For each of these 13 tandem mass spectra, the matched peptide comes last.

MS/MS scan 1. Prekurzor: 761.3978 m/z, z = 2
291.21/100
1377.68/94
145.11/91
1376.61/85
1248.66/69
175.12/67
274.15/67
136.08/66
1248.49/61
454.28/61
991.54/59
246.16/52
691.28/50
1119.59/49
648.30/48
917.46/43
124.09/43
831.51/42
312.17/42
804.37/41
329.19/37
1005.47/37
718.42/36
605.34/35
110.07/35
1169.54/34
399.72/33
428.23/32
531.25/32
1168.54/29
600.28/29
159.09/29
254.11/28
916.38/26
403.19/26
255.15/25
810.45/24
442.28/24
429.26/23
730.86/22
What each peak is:
175.12	y1
329.19	y3
442.28	y4
605.34	y5
718.42	y6
831.51	y7
991.54	y8
1119.59	y9
1248.66	y10
274.15	b1
403.19	b2
531.25	b3
691.28	b4
804.37	b5
917.46	b6
255.15	y2-NH3
312.17	y3-NH3
246.16	a1
136.08	immonium Y
145.11	whole tag
Rank 1: (+144.10)-EEQC(+57.02)ILYLGPR
Confidence in the match: 99%
Backbone bonds with an ion: 9 of 10
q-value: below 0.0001
Protein's organism: Mus musculus
Observed mass: 1520.781 Da

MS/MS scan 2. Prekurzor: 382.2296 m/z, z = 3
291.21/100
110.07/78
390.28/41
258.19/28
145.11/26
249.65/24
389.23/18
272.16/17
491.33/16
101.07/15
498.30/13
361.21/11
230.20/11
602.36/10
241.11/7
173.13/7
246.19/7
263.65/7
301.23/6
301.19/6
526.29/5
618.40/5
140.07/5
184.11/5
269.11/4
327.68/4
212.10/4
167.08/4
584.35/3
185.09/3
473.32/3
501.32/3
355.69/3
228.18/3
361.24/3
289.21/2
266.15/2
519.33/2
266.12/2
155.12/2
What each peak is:
291.21	y1
390.28	y2
491.33	y3
258.19	b1
389.23	b2
526.29	b3
263.65	b3 2+
327.68	b4 2+
473.32	y3-H2O
602.36	y4-NH3
301.19	y4-H2O 2+
230.20	a1
361.24	a2
498.30	a3
241.11	internal-MH-CO
266.12	internal-HQ
269.11	internal-MH
101.07	immonium Q
110.07	immonium H
145.11	whole tag
Rank 1: (+144.10)-IMHQTVK(+144.10)
Confidence in the match: 99%
Backbone bonds with an ion: 6 of 6
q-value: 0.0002
Protein's organism: Mus musculus
Observed mass: 1143.667 Da

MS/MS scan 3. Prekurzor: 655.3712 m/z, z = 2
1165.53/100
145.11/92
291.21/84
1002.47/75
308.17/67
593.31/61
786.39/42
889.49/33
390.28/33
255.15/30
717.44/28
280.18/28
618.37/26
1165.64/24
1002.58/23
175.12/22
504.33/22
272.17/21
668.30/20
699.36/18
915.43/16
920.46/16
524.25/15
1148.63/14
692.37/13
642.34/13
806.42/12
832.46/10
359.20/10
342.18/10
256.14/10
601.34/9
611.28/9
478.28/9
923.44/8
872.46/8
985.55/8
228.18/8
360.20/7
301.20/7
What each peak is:
291.21	y1
390.28	y2
504.33	y3
618.37	y4
717.44	y5
832.46	y6
889.49	y7
1002.58	y8
308.17	b1
478.28	b3
593.31	b4
692.37	b5
806.42	b6
920.46	b7
601.34	y4-NH3
872.46	y7-NH3
985.55	y8-NH3
280.18	a1
145.11	whole tag
Rank 1: (+144.10)-YLGDVNNVK(+144.10)
Confidence in the match: 99%
Backbone bonds with an ion: 8 of 8
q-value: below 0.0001
Protein's organism: Mus musculus
Observed mass: 1308.728 Da

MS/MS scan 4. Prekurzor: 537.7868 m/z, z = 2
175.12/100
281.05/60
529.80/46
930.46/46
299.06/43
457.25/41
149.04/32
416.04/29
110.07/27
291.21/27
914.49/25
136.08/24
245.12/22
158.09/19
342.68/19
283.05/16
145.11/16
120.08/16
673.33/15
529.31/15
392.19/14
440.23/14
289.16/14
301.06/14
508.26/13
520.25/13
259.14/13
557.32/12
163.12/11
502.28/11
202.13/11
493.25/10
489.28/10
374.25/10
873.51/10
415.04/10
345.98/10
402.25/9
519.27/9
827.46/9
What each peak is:
175.12	y1
457.25	y4
673.33	y6
202.13	b1
289.16	b2
402.25	b3
489.28	b4
158.09	y1-NH3
440.23	y4-NH3
374.25	a3
145.11	whole tag
Rank 1: (+144.10)-GSISEPGQR
Confidence in the match: 99%
Backbone bonds with an ion: 6 of 8
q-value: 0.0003
Protein's organism: Mus musculus
Observed mass: 1073.559 Da

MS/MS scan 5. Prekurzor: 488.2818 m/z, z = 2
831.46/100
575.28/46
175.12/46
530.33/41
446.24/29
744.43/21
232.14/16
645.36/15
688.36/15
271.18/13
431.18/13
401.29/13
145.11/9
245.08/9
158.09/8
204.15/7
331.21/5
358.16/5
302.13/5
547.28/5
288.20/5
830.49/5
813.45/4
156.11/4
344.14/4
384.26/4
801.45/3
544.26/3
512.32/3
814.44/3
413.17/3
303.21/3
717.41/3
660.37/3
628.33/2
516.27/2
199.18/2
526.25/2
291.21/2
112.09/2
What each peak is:
175.12	y1
288.20	y2
401.29	y3
530.33	y4
645.36	y5
744.43	y6
232.14	b1
331.21	b2
446.24	b3
575.28	b4
688.36	b5
801.45	b6
158.09	y1-NH3
271.18	y2-NH3
384.26	y3-NH3
512.32	y4-H2O
628.33	y5-NH3
204.15	a1
303.21	a2
547.28	a4
660.37	a5
245.08	internal-DE
344.14	internal-VDE
358.16	internal-DEI
112.09	immonium R-NH3
145.11	whole tag
Rank 1: (+144.10)-SVDEIIR
Confidence in the match: 99%
Backbone bonds with an ion: 6 of 6
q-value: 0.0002
Protein's organism: Mus musculus
Observed mass: 974.549 Da

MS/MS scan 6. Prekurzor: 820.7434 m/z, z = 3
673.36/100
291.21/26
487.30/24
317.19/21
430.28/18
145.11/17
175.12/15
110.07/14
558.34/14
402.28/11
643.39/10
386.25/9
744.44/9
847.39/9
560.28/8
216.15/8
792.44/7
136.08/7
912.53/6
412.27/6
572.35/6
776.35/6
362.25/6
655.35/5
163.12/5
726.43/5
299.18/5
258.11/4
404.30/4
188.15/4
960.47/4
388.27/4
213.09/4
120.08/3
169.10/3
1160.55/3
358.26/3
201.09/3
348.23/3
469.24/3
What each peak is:
175.12	y1
560.28	y4
776.35	y6
847.39	y7
960.47	y8
1160.55	y10
572.35	b4
643.39	b5
744.44	b6
912.53	b8
726.43	b6-H2O
145.11	whole tag
Rank 1: (+144.10)-VLSQATPAMAGEAELATDQQER
Confidence in the match: 90%
Backbone bonds with an ion: 10 of 21
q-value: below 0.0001
Protein's organism: Mus musculus
Observed mass: 2459.208 Da

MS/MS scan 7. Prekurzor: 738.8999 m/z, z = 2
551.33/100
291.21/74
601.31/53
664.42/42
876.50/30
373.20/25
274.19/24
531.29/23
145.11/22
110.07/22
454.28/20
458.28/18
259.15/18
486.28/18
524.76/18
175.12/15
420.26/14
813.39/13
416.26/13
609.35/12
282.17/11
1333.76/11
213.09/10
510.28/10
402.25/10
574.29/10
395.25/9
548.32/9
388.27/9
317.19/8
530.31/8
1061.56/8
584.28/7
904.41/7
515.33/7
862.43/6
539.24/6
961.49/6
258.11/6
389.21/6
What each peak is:
291.21	y1
454.28	y2
551.33	y3
664.42	y4
876.50	y6
259.15	b1
373.20	b2
486.28	b3
601.31	b4
813.39	b6
274.19	y1-NH3
584.28	b4-NH3
458.28	a3
213.09	internal-DP
145.11	whole tag
Rank 1: (+144.10)-NNLDPDLPYK(+144.10)
Confidence in the match: 99%
Backbone bonds with an ion: 8 of 9
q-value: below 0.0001
Protein's organism: Mus musculus
Observed mass: 1475.785 Da

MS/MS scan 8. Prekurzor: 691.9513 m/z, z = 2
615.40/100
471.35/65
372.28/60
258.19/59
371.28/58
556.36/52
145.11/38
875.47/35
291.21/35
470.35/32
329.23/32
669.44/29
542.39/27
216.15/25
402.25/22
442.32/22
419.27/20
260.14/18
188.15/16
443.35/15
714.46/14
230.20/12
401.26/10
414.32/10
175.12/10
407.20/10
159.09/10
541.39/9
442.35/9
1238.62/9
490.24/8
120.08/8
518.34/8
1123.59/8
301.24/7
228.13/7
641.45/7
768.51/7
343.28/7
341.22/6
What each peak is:
291.21	y1
419.27	y2
518.34	y3
615.40	y4
714.46	y5
216.15	b1
329.23	b2
442.32	b3
556.36	b4
669.44	b5
768.51	b6
401.26	y2-H2O
402.25	y2-NH3
188.15	a1
301.24	a2
414.32	a3
641.45	a5
228.13	internal-LN
341.22	internal-LLN
145.11	whole tag
Rank 1: (+144.10)-ALLNLVPVQK(+144.10)
Confidence in the match: 99%
Backbone bonds with an ion: 9 of 9
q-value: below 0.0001
Protein's organism: Mus musculus
Observed mass: 1381.888 Da

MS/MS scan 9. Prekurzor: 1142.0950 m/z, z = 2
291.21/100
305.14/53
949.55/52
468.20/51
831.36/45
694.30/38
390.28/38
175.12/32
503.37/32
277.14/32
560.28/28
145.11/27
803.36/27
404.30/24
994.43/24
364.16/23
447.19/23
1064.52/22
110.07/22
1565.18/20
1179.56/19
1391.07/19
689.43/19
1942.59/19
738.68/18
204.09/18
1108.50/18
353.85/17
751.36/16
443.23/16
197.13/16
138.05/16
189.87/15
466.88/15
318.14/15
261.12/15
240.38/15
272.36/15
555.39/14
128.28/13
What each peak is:
291.21	y1
390.28	y2
503.37	y3
689.43	y5
949.55	y7
305.14	b1
468.20	b2
694.30	b4
831.36	b5
994.43	b6
277.14	a1
803.36	a5
197.13	internal-VP
261.12	internal-YP
318.14	internal-PYG
364.16	internal-PEH
447.19	internal-PYGE
560.28	internal-PYGEL
110.07	immonium H
145.11	whole tag
Rank 1: (+144.10)-C(+57.02)YPEHYIAGVPYGELVK(+144.10)
Confidence in the match: 90%
Backbone bonds with an ion: 10 of 16
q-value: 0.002
Protein's organism: Mus musculus
Observed mass: 2282.175 Da

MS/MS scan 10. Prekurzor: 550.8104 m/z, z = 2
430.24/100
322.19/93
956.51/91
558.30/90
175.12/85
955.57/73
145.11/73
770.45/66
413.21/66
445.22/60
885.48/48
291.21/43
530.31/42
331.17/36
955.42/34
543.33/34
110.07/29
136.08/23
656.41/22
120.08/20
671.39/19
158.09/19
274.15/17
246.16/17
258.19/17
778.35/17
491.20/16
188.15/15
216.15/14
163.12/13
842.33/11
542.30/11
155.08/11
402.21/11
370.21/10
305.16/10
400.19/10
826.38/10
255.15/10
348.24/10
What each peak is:
175.12	y1
430.24	y4
543.33	y5
656.41	y6
770.45	y7
885.48	y8
216.15	b1
331.17	b2
445.22	b3
558.30	b4
671.39	b5
158.09	y1-NH3
413.21	y4-NH3
188.15	a1
530.31	a4
542.30	p-NH3 2+
155.08	internal-PG
145.11	whole tag
Rank 1: (+144.10)-ADNLIPGTR
Confidence in the match: 99%
Backbone bonds with an ion: 6 of 8
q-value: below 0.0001
Protein's organism: Mus musculus
Observed mass: 1099.606 Da

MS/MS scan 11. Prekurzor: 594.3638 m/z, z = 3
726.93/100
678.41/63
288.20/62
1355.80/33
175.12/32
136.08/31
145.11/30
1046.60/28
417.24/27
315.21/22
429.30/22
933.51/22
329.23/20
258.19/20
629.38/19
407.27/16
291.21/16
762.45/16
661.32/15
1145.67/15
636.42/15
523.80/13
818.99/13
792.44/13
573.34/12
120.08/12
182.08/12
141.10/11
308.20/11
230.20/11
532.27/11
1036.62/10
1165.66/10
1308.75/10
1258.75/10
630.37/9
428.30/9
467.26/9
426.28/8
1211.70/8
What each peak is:
175.12	y1
288.20	y2
417.24	y3
532.27	y4
661.32	y5
933.51	y6
467.26	y6 2+
1046.60	y7
523.80	y7 2+
1145.67	y8
573.34	y8 2+
1258.75	y9
1355.80	y10
678.41	y10 2+
726.93	y11 2+
762.45	y12 2+
258.19	b1
329.23	b2
426.28	b3
636.42	b5
230.20	a1
308.20	internal-PPL
407.27	internal-PPLV
145.11	whole tag
Rank 1: (+144.10)-LAPPLVIK(+144.10)EDEIR
Confidence in the match: 99%
Backbone bonds with an ion: 12 of 12
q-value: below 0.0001
Protein's organism: Mus musculus
Observed mass: 1780.070 Da

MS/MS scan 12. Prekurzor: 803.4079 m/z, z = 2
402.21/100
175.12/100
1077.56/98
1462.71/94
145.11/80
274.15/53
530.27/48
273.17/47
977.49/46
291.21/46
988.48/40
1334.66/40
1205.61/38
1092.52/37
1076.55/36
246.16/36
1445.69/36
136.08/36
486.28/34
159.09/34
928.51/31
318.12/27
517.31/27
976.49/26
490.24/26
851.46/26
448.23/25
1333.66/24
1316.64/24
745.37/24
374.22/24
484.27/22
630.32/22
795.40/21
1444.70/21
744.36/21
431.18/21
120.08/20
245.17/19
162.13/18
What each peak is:
175.12	y1
448.23	y3
976.49	y8
274.15	b1
402.21	b2
630.32	b4
744.36	b5
318.12	y2-NH3
246.16	a1
374.22	a2
145.11	whole tag
Rank 1: (+144.10)-EQIDNLATELC(+57.02)R
Confidence in the match: 99%
Backbone bonds with an ion: 6 of 11
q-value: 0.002
Protein's organism: Mus musculus
Observed mass: 1604.801 Da

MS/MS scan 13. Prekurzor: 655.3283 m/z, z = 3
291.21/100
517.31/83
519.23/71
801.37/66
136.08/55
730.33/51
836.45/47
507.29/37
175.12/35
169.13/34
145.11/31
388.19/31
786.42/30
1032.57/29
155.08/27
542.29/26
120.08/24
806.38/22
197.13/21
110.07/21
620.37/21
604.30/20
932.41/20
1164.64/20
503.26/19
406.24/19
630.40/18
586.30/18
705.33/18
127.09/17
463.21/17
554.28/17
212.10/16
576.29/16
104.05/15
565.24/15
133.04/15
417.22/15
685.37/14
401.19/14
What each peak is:
291.21	y1
406.24	y2
507.29	y3
620.37	y4
836.45	y6
1032.57	y8
388.19	b2
519.23	b3
730.33	b5
801.37	b6
932.41	b7
169.13	internal-PV-CO
197.13	internal-PV
212.10	internal-PN
104.05	immonium M
145.11	whole tag
Rank 1: (+144.10)-QDMPNAMPVSELTDK(+144.10)
Confidence in the match: 99%
Backbone bonds with an ion: 10 of 14
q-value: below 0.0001
Protein's organism: Mus musculus
Observed mass: 1962.963 Da

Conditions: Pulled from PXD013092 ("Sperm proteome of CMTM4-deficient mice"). The material is from Mus musculus. Recorded for this sample: material: sperm; itraq mix: Cmtm4 knockout and wild type. The protease used was trypsin. The data come from Q Exactive.